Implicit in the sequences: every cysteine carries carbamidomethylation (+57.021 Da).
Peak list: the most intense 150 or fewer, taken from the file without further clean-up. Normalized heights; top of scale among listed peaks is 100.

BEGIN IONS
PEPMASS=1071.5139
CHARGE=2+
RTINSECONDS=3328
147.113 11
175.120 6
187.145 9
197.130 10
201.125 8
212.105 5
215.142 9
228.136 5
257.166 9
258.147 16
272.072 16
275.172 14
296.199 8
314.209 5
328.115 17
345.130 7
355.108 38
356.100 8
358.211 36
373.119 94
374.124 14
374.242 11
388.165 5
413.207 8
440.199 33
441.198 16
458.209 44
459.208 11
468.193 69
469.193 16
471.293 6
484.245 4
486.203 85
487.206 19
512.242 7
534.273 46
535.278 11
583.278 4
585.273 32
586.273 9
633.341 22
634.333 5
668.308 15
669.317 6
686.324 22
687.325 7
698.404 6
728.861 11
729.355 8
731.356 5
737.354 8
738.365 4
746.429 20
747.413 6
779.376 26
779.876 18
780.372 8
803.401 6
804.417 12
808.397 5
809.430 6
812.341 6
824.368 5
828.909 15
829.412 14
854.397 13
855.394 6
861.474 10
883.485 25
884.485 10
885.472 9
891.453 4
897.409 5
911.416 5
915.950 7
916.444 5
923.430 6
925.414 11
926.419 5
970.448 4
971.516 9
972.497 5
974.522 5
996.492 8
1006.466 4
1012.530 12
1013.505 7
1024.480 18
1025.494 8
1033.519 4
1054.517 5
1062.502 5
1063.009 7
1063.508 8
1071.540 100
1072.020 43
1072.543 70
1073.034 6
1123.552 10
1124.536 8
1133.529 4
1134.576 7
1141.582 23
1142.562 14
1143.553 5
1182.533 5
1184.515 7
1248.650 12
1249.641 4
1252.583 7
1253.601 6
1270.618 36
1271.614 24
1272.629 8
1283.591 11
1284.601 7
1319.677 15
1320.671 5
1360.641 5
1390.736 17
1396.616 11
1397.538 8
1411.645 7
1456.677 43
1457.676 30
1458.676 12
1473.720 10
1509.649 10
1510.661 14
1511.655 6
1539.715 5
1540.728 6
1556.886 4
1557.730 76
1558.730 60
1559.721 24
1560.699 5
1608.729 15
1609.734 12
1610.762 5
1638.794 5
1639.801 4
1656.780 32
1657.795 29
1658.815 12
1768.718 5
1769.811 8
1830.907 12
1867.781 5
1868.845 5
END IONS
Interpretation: CQ(-nh3)TIVTWEEEHLVCVQK [moderate]
Measured neutral mass: 2141.013 Da
Annotated peaks:
147.113	y1
275.172	y2
374.242	y3
534.273	y4
633.341	y5
746.429	y6
883.485	y7
1012.530	y8
1141.582	y9
1270.618	y10
1456.677	y11
1557.730	y12
779.376	y12++
828.909	y13++
272.072	b2
373.119	b3
486.203	b4
585.273	b5
686.324	b6
1608.729	b13
258.147	y2-NH3
1123.552	y9-H2O
1124.536	y9-NH3
1253.601	y10-NH3
1539.715	y12-H2O
1540.728	y12-NH3
1638.794	y13-H2O
355.108	b3-H2O
468.193	b4-H2O
668.308	b6-H2O
854.397	b7-H2O
925.414	b15-H2O++
458.209	a4
1062.502	precursor-H2O++
187.145	internal TI-CO
197.130	internal TI-H2O
201.125	internal VT
215.142	internal TI
228.136	internal VQ
296.199	internal TIV-H2O
314.209	internal TIV
388.165	internal CVQ
374.124	b3 iso1
459.208	a4 iso1
469.193	b4-H2O iso1
487.206	b4 iso1
535.278	y4 iso1
586.273	b5 iso1
669.317	b6-H2O iso1
687.325	b6 iso1
779.876	y12++ iso1
780.372	y12++ iso2
829.412	y13++ iso1
855.394	b7-H2O iso1
884.485	y7 iso1
1063.009	precursor-H2O++ iso1
1063.508	precursor-H2O++ iso2
1271.614	y10 iso1
1272.629	y10 iso2
1457.676	y11 iso1
1458.676	y11 iso2
1558.730	y12 iso1
1559.721	y12 iso2
1609.734	b13 iso1
1639.801	y13-H2O iso1

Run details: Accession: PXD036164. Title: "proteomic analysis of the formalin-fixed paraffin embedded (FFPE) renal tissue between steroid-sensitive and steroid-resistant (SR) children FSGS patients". Organism of origin: Homo sapiens. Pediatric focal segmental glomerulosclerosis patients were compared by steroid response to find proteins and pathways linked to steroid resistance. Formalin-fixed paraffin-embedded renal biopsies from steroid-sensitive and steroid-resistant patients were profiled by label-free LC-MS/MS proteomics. Sample conditions: material: kidney biopsy, formalin-fixed paraffin-embedded; clinical group: focal segmental glomerulosclerosis (children). Enzymatic digestion was performed using trypsin. Tandem mass spectra were obtained on Q Exactive HF by means of HCD fragmentation.